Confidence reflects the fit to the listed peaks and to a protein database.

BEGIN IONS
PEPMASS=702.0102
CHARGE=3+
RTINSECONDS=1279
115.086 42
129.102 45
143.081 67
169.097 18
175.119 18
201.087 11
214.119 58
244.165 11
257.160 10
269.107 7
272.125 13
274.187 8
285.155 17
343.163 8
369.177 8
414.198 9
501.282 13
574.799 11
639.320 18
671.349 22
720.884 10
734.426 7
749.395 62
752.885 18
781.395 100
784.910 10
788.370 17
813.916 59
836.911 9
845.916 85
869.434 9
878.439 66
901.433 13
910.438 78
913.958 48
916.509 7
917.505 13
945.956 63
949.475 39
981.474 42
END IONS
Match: AAAAEEGVQEM(ox)PERVMTIR
Estimated confidence: 0.95
Other contenders: none
Modified residues: oxidation on M11
Calculated monoisotopic mass: 2103.0089 Da
Mass error: -0.0 ppm
Explained intensity: 84%
Bond coverage: 10 of 18
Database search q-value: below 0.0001
Protein match: TonB-dependent receptor (Amuc_0336, B2UMW9)
Protein's organism: Akkermansia muciniphila
Observed mass: 2103.009 Da
Explained peaks: 115.086 [a2], 143.081 [b2], 175.119 [y1], 201.087 [int. AE], 214.119 [b3], 257.160 [a4], 272.125 [int. AAE], 285.155 [b4], 343.163 [int. AAAE], 414.198 [b5], 501.282 [y8++], 574.799 [y9++], 639.320 [y10++], 720.884 [y12-CH4SO++], 749.395 [y13-CH4SO++], 752.885 [y12++], 781.395 [y13++], 813.916 [y14-CH4SO++], 836.911 [y14-H2O++], 845.916 [y14++], 878.439 [y15-CH4SO++], 901.433 [y15-H2O++], 910.438 [y15++], 913.958 [y16-CH4SO++], 945.956 [y16++], 949.475 [y17-CH4SO++], 981.474 [y17++]

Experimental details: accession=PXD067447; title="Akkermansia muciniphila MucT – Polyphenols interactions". Taxonomy: Akkermansia muciniphila ATCC BAA-835. Recorded for this sample: strain: MucT (ATCC BAA-835); material: cells; medium: basal medium; treatment: vehicle control; time: 21 h. The enzyme used for digestion was trypsin. The mass spectrometer used was Orbitrap Exploris 480, with HCD as the fragmentation method.